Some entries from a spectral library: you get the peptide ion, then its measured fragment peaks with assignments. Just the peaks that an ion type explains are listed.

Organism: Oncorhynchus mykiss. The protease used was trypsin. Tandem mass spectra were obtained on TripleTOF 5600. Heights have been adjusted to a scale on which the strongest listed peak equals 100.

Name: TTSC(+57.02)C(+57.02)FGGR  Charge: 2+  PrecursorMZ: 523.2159
-----
436.228,11% = y4
596.255,39% = y5
756.297,19% = y6
843.323,100% = y7
-----
Probability correct: 98%